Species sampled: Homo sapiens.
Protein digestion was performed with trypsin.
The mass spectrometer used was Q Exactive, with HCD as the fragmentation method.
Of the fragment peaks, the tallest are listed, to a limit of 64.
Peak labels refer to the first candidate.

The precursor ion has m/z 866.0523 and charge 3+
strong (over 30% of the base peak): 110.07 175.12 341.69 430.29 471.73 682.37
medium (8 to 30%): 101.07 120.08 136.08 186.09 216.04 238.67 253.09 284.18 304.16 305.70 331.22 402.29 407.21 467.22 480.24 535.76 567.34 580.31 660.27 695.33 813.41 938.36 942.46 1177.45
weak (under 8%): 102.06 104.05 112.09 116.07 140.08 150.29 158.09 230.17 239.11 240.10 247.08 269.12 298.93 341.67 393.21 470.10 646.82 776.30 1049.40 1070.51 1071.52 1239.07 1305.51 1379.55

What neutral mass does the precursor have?
2595.135 Da, the result of (m/z minus 1.00728) times 3.

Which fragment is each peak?
101.07 is imm Q; 102.06 is imm E; 104.05 is imm M; 110.07 is imm H; 112.09 is imm R-NH3; 120.08 is imm F; 136.08 is imm Y; 158.09 is y1-NH3; 175.12 is y1; 186.09 is internal GQ; 216.04 is imm Y(ph); 230.17 is intact tag; 247.08 is internal DM; 253.09 is internal HD; 284.18 is b3^2+; 304.16 is y2; 331.22 is b1; 341.69 is b4^2+; 402.29 is a2; 407.21 is b5^2+; 430.29 is b2; 467.22 is y3; 471.73 is b6^2+; 535.76 is b7^2+; 567.34 is b3; 580.31 is y4; 682.37 is b4; 695.33 is y5; 813.41 is b5; 938.36 is y6; 942.46 is b6; 1049.40 is y7-NH3; 1070.51 is b7; 1071.52 is b7 isotope; 1177.45 is y8-NH3; 1305.51 is y9-NH3; 1379.55 is y10

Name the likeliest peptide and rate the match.
(tmt)-TVHDMEQFGQQQY(ph)DIYER (prob. 99%)

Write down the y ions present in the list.
y1, y2, y3, y4, y5, y6 and y10.